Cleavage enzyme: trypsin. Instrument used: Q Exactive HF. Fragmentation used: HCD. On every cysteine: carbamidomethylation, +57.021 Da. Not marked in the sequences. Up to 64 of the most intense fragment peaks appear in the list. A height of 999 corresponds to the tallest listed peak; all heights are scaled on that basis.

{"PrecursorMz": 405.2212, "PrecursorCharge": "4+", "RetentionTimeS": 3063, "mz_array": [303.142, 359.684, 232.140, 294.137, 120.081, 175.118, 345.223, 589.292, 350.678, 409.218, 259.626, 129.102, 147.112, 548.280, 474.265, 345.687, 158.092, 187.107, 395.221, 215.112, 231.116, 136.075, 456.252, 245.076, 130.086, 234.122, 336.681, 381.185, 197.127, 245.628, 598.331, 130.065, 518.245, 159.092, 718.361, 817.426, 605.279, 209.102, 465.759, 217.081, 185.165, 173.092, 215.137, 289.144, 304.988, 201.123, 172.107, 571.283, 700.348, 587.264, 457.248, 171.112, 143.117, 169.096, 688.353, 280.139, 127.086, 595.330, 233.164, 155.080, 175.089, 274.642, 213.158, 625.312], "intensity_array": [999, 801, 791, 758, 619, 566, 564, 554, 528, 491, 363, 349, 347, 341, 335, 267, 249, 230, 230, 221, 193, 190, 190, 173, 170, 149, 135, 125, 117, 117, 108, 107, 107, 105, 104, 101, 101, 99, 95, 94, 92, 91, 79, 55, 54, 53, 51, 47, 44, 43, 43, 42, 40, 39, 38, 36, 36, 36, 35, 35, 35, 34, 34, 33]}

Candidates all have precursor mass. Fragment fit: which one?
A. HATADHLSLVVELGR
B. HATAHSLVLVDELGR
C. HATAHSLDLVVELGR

Candidate B, HATAHSLVLVDELGR. Counting the matched b and y ions gives 6 for A, 17 for B and 12 for C.

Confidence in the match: near certain
Annotation: int(LG-CO) (143.117) | int(AT-H2O) (155.080) | y(1)-NH3 (158.092) | int(LG) (171.112) | int(AT) (173.092) | y(1) (175.118) | int(LV-CO) (185.165) | int(SL) (201.123) | b(2) (209.102) | int(LV) (213.158) | y(2)-NH3 (215.112) | int(DE-CO) (217.081) | y(2) (232.140) | int(DE) (245.076) | b(5)++ (259.626) | b(6)-H2O++ (294.137) | b(6)++ (303.142) | y(3) (345.223) | b(7)-H2O++ (350.678) | b(7)++ (359.684) | b(4) (381.185) | b(8)++ (409.218) | y(4)-H2O (456.252) | b(9)++ (465.759) | y(4) (474.265) | b(5) (518.245) | y(5)-H2O (571.283) | b(6)-H2O (587.264) | y(5) (589.292) | b(6) (605.279) | y(6) (688.353) | b(7)-H2O (700.348) | b(7) (718.361) | b(8) (817.426)